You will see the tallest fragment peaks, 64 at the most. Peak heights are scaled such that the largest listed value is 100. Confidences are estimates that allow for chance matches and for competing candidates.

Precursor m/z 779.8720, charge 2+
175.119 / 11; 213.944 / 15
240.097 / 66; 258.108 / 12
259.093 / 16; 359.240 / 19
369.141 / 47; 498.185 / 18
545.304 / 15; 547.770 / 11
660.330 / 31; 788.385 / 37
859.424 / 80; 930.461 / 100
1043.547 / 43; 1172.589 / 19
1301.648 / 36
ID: EQEELAAQDADLAR
Conf.: almost certain
Mods: none
Formula: C63H103N19O27
Share of listed intensity explained: 89%
Bond coverage: 10 of 13
Protein match: Uncharacterized protein (NMQ05_11275, A0ACD4B225)
Location: 11-24
Order not shown by the fragments: E1-Q2, A10-D11, L12-A13
Marked peaks: 175.12 (y1), 359.24 (y3), 545.30 (y5), 660.33 (y6), 788.39 (y7), 859.42 (y8), 930.46 (y9), 1043.55 (y10), 1172.59 (y11), 258.11 (b2), 240.10 (b2-18), 369.14 (b3-18), 498.19 (b4-18), 259.09 (int EE)

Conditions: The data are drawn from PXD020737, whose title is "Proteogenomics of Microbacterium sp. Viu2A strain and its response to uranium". This sample is of Microbacterium sp. origin. The sample: strain: Viu2A. Digest: trypsin. MS instrument: Q Exactive HF.